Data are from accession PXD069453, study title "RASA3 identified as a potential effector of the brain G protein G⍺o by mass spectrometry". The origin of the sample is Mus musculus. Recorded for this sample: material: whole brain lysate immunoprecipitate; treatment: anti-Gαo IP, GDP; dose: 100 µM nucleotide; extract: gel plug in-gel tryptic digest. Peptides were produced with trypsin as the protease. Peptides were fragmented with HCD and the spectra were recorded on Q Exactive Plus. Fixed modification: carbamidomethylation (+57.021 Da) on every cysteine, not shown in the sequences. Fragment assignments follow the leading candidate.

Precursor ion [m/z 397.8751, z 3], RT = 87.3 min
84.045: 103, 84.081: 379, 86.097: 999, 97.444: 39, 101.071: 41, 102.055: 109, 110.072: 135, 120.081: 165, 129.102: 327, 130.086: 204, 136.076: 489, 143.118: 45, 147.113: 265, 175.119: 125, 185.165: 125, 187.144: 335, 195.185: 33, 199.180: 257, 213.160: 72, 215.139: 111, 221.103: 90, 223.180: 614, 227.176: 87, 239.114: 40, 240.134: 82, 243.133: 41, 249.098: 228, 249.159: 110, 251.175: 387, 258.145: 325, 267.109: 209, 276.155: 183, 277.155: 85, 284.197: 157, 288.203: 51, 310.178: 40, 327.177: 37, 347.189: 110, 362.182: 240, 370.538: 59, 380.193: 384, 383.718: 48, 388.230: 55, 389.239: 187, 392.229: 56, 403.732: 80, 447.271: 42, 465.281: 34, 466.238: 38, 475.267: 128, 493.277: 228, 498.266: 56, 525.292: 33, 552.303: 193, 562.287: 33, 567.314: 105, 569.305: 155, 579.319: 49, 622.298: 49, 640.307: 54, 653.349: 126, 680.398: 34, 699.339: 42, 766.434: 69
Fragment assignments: y1 (147.113); y2 (276.155); y3 (389.239); y4 (552.303); y5 (699.339); b2 (267.109); b3 (380.193); b4 (493.277); b5 (640.307); y1-H2O (129.102); y1-NH3 (130.086); y2-H2O (258.145); b2-H2O (249.098); b3-H2O (362.182); b4-H2O (475.267); b5-H2O (622.298); a1 (102.055); a2 (239.114); a4 (465.281); int LL-CO (199.180); int LE-CO (215.139); int LL (227.176); int LE (243.133); int YL-CO (249.159); int YL (277.155); imm(E-H2O) (84.045); imm(K-NH3) (84.081); imm(L/I) (86.097); imm(H) (110.072); imm(Y) (136.076)
Rank 1: EHLLM(+15.99)YLEK - 99%
Mods: oxidation on M5
Precursor error: +2.5 ppm
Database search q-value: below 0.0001
Stretches of unproven order: E1-H2